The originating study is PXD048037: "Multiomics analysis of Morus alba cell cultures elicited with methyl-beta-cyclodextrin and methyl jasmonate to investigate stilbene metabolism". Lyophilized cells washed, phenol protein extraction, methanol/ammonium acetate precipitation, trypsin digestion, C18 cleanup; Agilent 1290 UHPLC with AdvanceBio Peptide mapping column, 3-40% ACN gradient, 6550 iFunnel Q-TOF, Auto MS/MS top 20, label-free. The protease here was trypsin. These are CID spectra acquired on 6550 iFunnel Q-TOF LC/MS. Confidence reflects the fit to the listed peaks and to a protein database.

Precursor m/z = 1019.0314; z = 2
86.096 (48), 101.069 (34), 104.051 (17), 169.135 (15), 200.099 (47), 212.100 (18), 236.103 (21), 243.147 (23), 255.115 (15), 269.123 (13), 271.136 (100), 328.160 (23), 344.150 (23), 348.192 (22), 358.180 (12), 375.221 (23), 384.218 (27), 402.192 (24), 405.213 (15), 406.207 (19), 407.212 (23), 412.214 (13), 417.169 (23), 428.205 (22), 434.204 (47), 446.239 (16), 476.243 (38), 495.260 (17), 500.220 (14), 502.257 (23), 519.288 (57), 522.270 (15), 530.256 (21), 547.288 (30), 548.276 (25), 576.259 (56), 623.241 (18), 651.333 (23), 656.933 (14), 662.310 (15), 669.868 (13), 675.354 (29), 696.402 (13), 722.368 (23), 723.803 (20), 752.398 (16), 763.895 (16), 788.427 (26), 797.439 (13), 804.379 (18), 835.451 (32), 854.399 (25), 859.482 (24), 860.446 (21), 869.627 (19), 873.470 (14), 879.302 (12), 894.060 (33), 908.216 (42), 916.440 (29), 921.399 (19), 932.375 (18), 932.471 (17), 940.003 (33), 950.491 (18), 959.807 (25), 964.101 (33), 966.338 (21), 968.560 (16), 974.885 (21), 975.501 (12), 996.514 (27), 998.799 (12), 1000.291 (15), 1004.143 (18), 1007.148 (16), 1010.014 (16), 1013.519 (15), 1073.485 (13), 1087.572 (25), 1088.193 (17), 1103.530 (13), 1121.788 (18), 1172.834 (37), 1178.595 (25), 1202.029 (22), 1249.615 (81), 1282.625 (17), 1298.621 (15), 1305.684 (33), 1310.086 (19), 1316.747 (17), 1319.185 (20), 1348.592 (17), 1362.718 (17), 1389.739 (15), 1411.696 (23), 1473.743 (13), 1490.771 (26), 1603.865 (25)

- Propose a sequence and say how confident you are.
  AQAYIQLADLDLAEFDIK
Estimated confidence: very high
Competing matches: none

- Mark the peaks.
  271.136: b3
1249.615: y11
519.288: a5
86.096: imm(L/I)
434.204: b4
101.069: imm(Q)
835.451: y7
547.288: b5
675.354: b6
788.427: b7
1490.771: y13
1087.572: b10
1603.865: y14
1178.595: y10
859.482: b8
243.147: a3
417.169: b4-NH3
375.221: y3
722.368: y6
651.333: y5
348.192: internal AYI
530.256: b5-NH3
406.207: a4
950.491: y8
932.471: y8-H2O
1362.718: y12
1010.014: prec-H2O++
405.213: internal YIQ
1473.743: y13-NH3

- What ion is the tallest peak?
  m/z 271.136 represents b3, namely the first 3 residues (AQA), charge 1+.

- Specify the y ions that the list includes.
  y3, y5, y6, y7, y8, y10, y11, y12, y13 and y14.

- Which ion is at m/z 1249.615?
  The peak at m/z 1249.615 is the ion y11, which here means the last 11 residues (ADLDLAEFDIK), charge 1+.